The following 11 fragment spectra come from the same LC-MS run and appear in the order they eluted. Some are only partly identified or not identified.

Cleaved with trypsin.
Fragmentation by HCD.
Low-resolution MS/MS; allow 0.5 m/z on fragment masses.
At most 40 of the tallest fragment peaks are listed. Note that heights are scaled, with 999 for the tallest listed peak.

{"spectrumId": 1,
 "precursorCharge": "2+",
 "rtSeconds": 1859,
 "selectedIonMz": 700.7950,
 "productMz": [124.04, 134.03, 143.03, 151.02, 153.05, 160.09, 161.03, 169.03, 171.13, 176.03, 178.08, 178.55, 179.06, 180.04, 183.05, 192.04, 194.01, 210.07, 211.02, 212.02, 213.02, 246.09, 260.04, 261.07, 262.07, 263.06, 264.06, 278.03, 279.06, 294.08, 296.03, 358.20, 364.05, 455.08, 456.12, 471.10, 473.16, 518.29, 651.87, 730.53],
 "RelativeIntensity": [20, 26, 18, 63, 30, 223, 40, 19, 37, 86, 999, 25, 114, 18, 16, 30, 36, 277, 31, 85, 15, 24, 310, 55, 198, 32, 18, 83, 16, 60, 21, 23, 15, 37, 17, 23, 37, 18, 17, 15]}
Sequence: EETYTC[Carbamidomethyl]VC[Carbamidomethyl]PGGK
Certainty: 65%
Close rivals: something unlisted (35%)
Assignments: [(358.20, "y4"), (518.29, "y5")]

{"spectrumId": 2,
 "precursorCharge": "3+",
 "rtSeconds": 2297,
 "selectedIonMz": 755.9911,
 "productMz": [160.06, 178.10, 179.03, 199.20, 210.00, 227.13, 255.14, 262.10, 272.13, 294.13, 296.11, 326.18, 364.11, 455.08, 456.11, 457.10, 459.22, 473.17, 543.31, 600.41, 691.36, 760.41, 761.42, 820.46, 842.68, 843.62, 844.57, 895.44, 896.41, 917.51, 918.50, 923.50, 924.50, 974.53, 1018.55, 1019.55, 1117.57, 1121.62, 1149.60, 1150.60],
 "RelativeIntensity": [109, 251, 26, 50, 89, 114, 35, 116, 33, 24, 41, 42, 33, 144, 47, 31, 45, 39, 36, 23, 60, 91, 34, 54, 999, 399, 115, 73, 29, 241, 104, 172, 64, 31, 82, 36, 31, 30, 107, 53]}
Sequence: DRVD[Carbamidomethyl]C[Carbamidomethyl]GYPEVTPEQC[Carbamidomethyl]NNR
Certainty: 40%
Close rivals: [Carbamidomethyl]-DRVDC[Carbamidomethyl]GYPEVTPEQC[Carbamidomethyl]NNR (25%); D[Carbamidomethyl]RVDC[Carbamidomethyl]GYPEVTPEQC[Carbamidomethyl]NNR (5%); something unlisted (30%)
Assignments, assuming the first: [(917.51, "y7"), (923.50, "b7"), (1149.60, "b9"), (918.50, "y7 isotope"), (760.41, "b6"), (1018.55, "y8"), (895.44, "a7"), (924.50, "b7 isotope"), (691.36, "y5"), (820.46, "y6"), (1150.60, "b9 isotope"), (459.22, "y7²⁺"), (543.31, "b4"), (1019.55, "y8 isotope"), (255.14, "b2-NH3"), (761.42, "b6 isotope"), (1117.57, "y9")]

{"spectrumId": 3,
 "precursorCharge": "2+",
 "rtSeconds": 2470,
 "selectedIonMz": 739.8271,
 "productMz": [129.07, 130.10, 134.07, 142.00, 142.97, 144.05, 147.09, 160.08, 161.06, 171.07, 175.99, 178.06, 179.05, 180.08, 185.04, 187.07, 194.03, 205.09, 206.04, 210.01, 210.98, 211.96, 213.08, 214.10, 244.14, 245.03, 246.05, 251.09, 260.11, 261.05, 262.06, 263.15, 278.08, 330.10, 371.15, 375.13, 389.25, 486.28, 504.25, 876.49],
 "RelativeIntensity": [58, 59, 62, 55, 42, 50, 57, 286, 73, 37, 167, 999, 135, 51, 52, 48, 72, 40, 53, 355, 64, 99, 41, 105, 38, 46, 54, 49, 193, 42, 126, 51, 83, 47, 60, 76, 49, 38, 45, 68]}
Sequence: [Carbamidomethyl]-SDDEVDDSAVELK
Certainty: 25%
Close rivals: SDD[Carbamidomethyl]EVDDSAVELK (10%); something unlisted (65%)
Assignments, assuming the first: [(260.11, "b2"), (375.13, "b3"), (876.49, "y8"), (371.15, "y3-H2O"), (130.10, "y1-NH3"), (129.07, "y1-H2O"), (147.09, "y1"), (389.25, "y3"), (504.25, "b4"), (486.28, "b4-H2O")]

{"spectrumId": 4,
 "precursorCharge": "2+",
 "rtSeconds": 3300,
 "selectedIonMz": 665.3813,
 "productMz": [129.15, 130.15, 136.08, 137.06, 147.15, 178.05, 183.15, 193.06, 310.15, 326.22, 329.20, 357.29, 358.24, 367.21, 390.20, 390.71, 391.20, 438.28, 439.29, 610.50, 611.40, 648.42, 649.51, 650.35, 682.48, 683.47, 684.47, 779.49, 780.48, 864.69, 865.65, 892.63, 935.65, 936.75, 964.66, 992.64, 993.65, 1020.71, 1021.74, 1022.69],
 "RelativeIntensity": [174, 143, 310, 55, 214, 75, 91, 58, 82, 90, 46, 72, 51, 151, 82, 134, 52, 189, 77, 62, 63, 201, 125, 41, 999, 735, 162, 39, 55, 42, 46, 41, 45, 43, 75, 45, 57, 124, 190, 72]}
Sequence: RSIPLDPIAGYK
Certainty: 99%
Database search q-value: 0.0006
Assignments: [(682.48, "b6"), (136.08, "imm Y"), (147.15, "y1"), (648.42, "y6"), (438.28, "y4"), (129.15, "a1 or y1-H2O"), (367.21, "y3"), (1020.71, "b10"), (390.20, "b7²⁺"), (310.15, "y2"), (439.29, "y4 isotope"), (357.29, "b3"), (329.20, "a3"), (935.65, "a9"), (992.64, "a10"), (892.63, "b8"), (779.49, "b7")]

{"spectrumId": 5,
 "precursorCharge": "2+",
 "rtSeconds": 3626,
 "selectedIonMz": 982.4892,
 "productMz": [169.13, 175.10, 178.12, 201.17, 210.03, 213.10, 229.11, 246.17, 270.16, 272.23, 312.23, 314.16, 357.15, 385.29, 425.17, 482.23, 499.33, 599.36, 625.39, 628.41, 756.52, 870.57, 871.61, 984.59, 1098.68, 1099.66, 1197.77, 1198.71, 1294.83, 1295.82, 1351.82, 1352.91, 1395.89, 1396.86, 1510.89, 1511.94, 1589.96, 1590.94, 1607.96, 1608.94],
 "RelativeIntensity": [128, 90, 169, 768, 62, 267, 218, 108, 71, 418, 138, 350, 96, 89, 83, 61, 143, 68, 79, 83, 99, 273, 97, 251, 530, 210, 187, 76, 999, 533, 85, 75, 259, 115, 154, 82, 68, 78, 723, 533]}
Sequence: N[Deamidated]LQPDTPVDINQENIPR
Certainty: 90%
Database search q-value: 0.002
Assignments: [(1294.83, "y11"), (201.17, "a2"), (1607.96, "y14"), (1295.82, "y11 isotope"), (1608.94, "y14 isotope"), (1098.68, "y9"), (272.23, "y2"), (870.57, "y7"), (1395.89, "y12"), (229.11, "b2"), (1099.66, "y9 isotope"), (1197.77, "y10"), (1510.89, "y13"), (499.33, "y4"), (1396.86, "y12 isotope"), (756.52, "y6"), (871.61, "y7 isotope"), (357.15, "b3"), (175.10, "y1"), (385.29, "y3"), (628.41, "y5"), (1511.94, "y13 isotope"), (1590.94, "y14-NH3"), (1198.71, "y10 isotope"), (1589.96, "y14-H2O"), (599.36, "y10²⁺")]

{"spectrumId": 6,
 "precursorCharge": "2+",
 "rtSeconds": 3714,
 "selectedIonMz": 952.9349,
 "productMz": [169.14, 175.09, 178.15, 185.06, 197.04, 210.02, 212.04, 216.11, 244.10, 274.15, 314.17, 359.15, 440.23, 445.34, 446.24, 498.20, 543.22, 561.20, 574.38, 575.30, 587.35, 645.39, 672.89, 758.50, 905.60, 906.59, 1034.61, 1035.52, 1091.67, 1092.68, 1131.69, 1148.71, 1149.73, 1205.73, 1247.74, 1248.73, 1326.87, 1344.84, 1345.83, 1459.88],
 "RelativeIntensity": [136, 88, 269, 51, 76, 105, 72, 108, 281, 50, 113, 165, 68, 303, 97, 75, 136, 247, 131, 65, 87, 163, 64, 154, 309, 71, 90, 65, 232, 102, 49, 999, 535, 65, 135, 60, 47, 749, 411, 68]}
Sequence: [Carbamidomethyl]-ADDSDPVGGEFLAEGGGVR
Certainty: 65%
Close rivals: AD[Carbamidomethyl]DSDPVGGEFLAEGGGVR (5%); something unlisted (30%)
Assignments, assuming the first: [(1148.71, "y12"), (1344.84, "y14"), (1149.73, "y12 isotope"), (1345.83, "y14 isotope"), (905.60, "y9"), (445.34, "y5"), (244.10, "b2"), (561.20, "b5"), (1091.67, "y11"), (359.15, "b3"), (645.39, "y7"), (758.50, "y8"), (543.22, "b5-H2O"), (1247.74, "y13"), (574.38, "y6"), (216.11, "a2"), (1092.68, "y11 isotope"), (446.24, "b4"), (1034.61, "y10"), (175.09, "y1"), (906.59, "y9 isotope"), (1459.88, "y15"), (575.30, "y6 isotope"), (1035.52, "y10 isotope"), (672.89, "y14²⁺"), (1248.73, "y13 isotope"), (274.15, "y2"), (1131.69, "y12-NH3"), (1326.87, "y14-H2O")]

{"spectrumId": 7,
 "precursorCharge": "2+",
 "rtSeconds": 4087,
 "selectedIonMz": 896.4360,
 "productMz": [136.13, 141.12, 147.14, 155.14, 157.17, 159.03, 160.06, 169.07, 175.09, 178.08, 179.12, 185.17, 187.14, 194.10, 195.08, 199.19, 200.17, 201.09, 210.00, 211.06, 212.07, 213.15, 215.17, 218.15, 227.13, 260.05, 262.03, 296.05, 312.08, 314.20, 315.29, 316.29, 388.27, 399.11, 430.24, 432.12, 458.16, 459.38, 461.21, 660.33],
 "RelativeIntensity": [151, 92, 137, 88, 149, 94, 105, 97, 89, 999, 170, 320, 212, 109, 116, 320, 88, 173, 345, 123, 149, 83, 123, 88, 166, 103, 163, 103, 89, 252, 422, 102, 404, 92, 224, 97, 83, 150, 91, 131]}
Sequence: LAELAYDLDVDDAPGSK
Certainty: 75%
Close rivals: something unlisted (25%)
Assignments: [(388.27, "y4"), (185.17, "b2"), (314.20, "b3"), (136.13, "imm Y"), (459.38, "y5"), (157.17, "a2"), (147.14, "y1")]

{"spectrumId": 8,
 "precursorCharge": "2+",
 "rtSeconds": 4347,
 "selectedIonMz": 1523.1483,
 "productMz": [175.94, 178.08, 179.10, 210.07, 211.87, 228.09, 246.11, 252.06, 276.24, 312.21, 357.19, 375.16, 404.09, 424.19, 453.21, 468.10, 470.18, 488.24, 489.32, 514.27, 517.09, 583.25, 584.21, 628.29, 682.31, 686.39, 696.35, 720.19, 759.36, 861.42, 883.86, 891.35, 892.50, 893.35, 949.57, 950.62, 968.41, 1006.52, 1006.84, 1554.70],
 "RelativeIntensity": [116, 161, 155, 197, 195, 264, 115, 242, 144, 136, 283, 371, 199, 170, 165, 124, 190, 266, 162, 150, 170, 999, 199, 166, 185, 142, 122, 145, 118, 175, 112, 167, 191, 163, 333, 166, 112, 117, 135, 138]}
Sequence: [Carbamidomethyl]-STELC[Carbamidomethyl]AGDLAGGTDSC[Carbamidomethyl]QGDSGGPLVC[Carbamidomethyl]FEK
Certainty: 40%
Close rivals: something unlisted (60%)
Assignments: [(583.25, "y4"), (375.16, "b3"), (949.57, "y8"), (357.19, "b3-H2O"), (488.24, "b4"), (228.09, "b2-H2O"), (584.21, "y4 isotope"), (892.50, "y7"), (470.18, "b4-H2O"), (682.31, "y5"), (891.35, "b8"), (950.62, "y8 isotope"), (276.24, "y2"), (1006.52, "y9"), (246.11, "b2")]

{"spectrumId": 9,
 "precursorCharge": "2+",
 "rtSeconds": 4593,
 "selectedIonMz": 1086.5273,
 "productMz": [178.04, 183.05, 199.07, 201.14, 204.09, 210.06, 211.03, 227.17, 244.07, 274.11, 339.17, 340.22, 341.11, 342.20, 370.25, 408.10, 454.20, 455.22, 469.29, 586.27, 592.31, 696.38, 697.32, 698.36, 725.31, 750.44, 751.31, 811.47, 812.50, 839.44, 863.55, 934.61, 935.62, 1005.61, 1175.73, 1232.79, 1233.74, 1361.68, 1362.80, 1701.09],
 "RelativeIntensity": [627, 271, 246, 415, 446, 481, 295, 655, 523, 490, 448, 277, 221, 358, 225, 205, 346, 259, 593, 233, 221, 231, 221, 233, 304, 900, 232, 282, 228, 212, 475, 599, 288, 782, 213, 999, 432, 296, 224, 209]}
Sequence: EVQDPELEGGLAAISAC[Carbamidomethyl]DGLK
Certainty: 99%
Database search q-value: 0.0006
Assignments: [(1232.79, "y13"), (750.44, "y7"), (1005.61, "y10"), (934.61, "y9"), (863.55, "y8"), (339.17, "b3-H2O"), (1233.74, "y13 isotope"), (201.14, "a2"), (454.20, "b4-H2O"), (1361.68, "y14"), (935.62, "y9 isotope"), (811.47, "b7"), (698.36, "b6"), (751.31, "y7 isotope"), (1362.80, "y14 isotope"), (592.31, "y5"), (1175.73, "y12"), (1701.09, "y17")]

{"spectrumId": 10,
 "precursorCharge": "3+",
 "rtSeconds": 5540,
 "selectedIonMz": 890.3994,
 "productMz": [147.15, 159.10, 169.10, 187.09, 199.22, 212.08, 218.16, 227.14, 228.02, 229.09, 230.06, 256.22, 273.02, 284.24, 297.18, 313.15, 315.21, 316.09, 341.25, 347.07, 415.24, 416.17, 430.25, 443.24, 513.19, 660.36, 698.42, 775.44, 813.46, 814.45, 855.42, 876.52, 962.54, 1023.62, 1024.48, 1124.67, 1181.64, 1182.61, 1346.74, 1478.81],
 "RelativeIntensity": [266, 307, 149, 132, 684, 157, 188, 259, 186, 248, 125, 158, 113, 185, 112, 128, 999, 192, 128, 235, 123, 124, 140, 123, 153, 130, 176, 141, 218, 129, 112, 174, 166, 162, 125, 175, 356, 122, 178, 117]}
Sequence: [Carbamidomethyl]-LLNNWDVC[Carbamidomethyl]ADMVGTFTDTEDPAK
Certainty: 30%
Close rivals: LLNNWDVC[Carbamidomethyl]ADM[Carbamidomethyl]VGTFTDTEDPAK (20%); LLNNWDVC[Carbamidomethyl]AD[Carbamidomethyl]MVGTFTDTEDPAK (10%); LLNNWD[Carbamidomethyl]VC[Carbamidomethyl]ADMVGTFTDTEDPAK (10%); something unlisted (30%)
Assignments, assuming the first: [(315.21, "y3"), (1181.64, "y11"), (159.10, "imm W"), (147.15, "y1"), (813.46, "b6"), (218.16, "y2"), (284.24, "b2"), (698.42, "b5"), (1124.67, "y10"), (876.52, "y8"), (1023.62, "y9"), (256.22, "a2"), (775.44, "y7"), (430.25, "y4"), (660.36, "y6"), (814.45, "b6 isotope"), (1024.48, "y9 isotope"), (1182.61, "y11 isotope"), (297.18, "y3-H2O")]

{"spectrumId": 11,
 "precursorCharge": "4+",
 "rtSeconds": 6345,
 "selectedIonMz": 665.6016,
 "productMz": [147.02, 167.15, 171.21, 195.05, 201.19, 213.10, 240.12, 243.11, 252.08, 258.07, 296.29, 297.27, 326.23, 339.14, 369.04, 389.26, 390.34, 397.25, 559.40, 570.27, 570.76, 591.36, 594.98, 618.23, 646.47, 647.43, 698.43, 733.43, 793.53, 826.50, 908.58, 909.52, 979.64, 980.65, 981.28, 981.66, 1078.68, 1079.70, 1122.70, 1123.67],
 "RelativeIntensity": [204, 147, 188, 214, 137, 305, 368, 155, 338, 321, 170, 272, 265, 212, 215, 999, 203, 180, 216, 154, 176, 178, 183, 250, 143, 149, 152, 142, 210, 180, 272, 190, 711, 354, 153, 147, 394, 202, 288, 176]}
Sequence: [Carbamidomethyl]-QKPQITEEQLETVVADFSGLLEK
Certainty: 30%
Close rivals: QKPQITEE[Carbamidomethyl]QLETVVADFSGLLEK (10%); QKPQITE[Carbamidomethyl]EQLETVVADFSGLLEK (10%); QK[Carbamidomethyl]PQITEEQLETVVADFSGLLEK (5%); something unlisted (45%)
Assignments, assuming the first: [(389.26, "y3"), (979.64, "y9"), (1078.68, "y10"), (980.65, "y9 isotope"), (252.08, "y4²⁺"), (1122.70, "b9-NH3"), (297.27, "b2-NH3"), (908.58, "y8"), (559.40, "y5"), (793.53, "y7"), (390.34, "y3 isotope"), (909.52, "y8 isotope"), (397.25, "y7²⁺"), (1123.67, "b9-NH3 isotope"), (296.29, "b2-H2O"), (570.27, "b9²⁺"), (646.47, "y6")]